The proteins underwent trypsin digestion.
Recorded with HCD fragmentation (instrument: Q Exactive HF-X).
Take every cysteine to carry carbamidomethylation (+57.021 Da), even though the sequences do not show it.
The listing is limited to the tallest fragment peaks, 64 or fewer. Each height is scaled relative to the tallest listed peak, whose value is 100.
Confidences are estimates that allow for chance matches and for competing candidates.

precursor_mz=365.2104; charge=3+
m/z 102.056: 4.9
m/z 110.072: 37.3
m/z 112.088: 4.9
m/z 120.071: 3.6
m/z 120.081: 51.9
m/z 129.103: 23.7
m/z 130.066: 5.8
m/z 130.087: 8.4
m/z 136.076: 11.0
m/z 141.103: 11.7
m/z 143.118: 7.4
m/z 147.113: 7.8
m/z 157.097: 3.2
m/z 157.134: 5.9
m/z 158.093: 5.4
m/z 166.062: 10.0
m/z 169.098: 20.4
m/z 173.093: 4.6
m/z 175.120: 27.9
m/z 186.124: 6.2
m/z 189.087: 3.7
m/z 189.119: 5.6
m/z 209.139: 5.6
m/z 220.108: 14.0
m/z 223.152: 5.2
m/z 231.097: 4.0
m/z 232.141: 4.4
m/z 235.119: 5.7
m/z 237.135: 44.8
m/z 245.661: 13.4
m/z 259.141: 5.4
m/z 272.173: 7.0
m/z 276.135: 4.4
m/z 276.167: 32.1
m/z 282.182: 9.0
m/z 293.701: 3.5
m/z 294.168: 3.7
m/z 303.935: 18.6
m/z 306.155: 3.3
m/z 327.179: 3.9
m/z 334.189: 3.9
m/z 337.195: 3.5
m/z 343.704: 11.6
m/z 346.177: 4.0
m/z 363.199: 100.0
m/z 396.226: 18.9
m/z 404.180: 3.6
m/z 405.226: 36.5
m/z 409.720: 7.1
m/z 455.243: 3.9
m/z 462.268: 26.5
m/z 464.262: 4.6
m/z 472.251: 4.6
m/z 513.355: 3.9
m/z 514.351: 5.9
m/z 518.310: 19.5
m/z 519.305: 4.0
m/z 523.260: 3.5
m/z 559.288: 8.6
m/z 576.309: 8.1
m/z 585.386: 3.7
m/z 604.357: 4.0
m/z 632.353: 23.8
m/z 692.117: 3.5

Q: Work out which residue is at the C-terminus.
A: R (arginine).

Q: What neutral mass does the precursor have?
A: 1092.609 Da, where the mass equals 3 times (m/z − 1.00728).

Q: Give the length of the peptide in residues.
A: Residue count: 10.

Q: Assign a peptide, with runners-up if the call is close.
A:
1. VHPALNVSTR (99%)

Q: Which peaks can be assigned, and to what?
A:
- imm. H, 110.072
- imm. R-NH3, 112.088
- internal-PA-CO, 141.103
- y1-NH3, 158.093
- internal-PA, 169.098
- y1, 175.120
- internal-ST, 189.087
- a2, 209.139
- internal-HP, 235.119
- b2, 237.135
- y2-NH3, 259.141
- y2, 276.167
- internal-PAL, 282.182
- internal-HPA, 306.155
- b3, 334.189
- y3-NH3, 346.177
- y3, 363.199
- internal-PALN, 396.226
- b4, 405.226
- y4, 462.268
- b5, 518.310
- y5-NH3, 559.288
- y5, 576.309
- a6, 604.357
- b6, 632.353